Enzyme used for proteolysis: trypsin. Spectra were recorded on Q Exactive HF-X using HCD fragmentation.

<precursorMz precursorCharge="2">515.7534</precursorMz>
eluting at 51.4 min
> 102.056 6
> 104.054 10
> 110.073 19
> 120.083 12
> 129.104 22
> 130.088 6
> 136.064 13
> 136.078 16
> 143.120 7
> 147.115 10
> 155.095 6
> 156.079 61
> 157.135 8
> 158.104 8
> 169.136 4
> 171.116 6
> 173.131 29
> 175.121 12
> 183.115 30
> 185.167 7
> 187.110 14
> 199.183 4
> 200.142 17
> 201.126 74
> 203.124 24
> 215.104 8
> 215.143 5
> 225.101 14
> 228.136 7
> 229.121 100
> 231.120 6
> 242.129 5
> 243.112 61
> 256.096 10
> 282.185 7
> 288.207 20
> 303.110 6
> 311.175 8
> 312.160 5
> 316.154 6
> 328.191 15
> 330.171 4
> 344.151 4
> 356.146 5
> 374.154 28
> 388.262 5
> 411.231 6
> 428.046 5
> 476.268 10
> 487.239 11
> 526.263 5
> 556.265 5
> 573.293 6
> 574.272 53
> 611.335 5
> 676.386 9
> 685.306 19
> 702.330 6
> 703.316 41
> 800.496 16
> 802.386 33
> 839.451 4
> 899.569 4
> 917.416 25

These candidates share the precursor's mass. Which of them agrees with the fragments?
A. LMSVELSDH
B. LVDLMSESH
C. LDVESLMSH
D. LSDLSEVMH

C (LDVESLMSH). Tally of matched b and y ions: 2 for A, 5 for B, 10 for C and 4 for D.

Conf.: 99%
Annotation:
* 156.08 = y1 +H
* 243.11 = y2 +S
* 374.15 = y3 +M
* 487.24 = y4 +L
* 574.27 = y5 +S
* 703.32 = y6 +E
* 802.39 = y7 +V
* 917.42 = y8 +D
* 229.12 = b2 +LD
* 328.19 = b3 +V
* 225.10 = y2-H2O
* 356.15 = y3-H2O
* 556.27 = y5-H2O
* 685.31 = y6-H2O
* 526.26 = b5-H2O
* 201.13 = a2
* 187.11 = int. DV-CO
* 215.10 = int. DV
* 312.16 = int. ESL-H2O
* 316.15 = int. VES
* 330.17 = int. ESL
* 344.15 = int. DVE
* 102.06 = immonium E
* 104.05 = immonium M
* 110.07 = immonium H